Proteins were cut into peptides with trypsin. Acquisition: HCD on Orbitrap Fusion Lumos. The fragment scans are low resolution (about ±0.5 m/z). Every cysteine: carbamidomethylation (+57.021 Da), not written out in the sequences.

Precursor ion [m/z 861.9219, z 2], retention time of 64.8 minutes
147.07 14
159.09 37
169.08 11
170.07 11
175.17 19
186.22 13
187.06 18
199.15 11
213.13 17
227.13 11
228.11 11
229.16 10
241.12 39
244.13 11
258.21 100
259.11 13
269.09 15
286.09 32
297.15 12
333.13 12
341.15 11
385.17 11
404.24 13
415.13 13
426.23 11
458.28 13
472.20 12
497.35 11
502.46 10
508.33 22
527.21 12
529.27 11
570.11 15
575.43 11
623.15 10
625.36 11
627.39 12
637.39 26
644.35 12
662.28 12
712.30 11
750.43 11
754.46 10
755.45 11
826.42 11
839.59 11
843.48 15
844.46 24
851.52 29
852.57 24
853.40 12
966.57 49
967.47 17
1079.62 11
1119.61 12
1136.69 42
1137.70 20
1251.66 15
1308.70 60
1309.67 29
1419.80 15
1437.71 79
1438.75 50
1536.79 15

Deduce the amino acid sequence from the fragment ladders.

Since the precursor at m/z 861.9219 has charge 2+, its neutral mass is 1721.829 Da.

With water plus a proton (19.018) as the starting point, the y ladder from the C-terminus reads:
y1 175.17: +156.15 = R
y(n) 508.33: +333.16 = possibly F + W, or M(+15.99) + W
y(n) 637.39: +129.06 = E
y(n) 750.43: +113.04 = L/I
y(n) 851.52: +101.09 = T
y(n) 966.57: +115.05 = D
y(n) 1079.62: +113.05 = L/I
y(n) 1136.69: +57.07 = G
y(n) 1251.66: +114.97 = D
y(n) 1308.70: +57.04 = G
y(n) 1437.71: +129.01 = E
y(n) 1536.79: +99.08 = V
The whole peptide (MH+) lies 186.05 above the last y ion, matching W

Reading from the N-terminal end, the b series starts at a proton (1.007):
b2 286.09: +285.08 = possibly E + R, or V + W
b3 415.13: +129.04 = E
b4 472.20: +57.07 = G
b6 644.35: +172.15 = possibly A + T, or D + G

Partial sequence: WVEGDGLDTLE[333.16]R. L is written for L/I.

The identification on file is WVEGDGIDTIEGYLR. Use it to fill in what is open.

Gap 333.16 -> GYL (333.169)
Its calculated mass is 1721.826 Da, and the precursor gives 1721.829.

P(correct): 0.99
Explained peaks: 175.17: y1+ | 508.33: y4+ | 637.39: y5+ | 750.43: y6+ | 851.52: y7+ | 426.23: y7++ | 966.57: y8+ | 1079.62: y9+ | 1136.69: y10+ | 1251.66: y11+ | 1308.70: y12+ | 1437.71: y13+ | 1536.79: y14+ | 286.09: b2+ | 415.13: b3+ | 472.20: b4+ | 644.35: b6+ | 1119.61: y10-NH3+ | 258.21: a2+ | 844.46: a8+ | 967.47: y8+ M+1 | 1137.70: y10+ M+1 | 1309.67: y12+ M+1 | 1438.75: y13+ M+1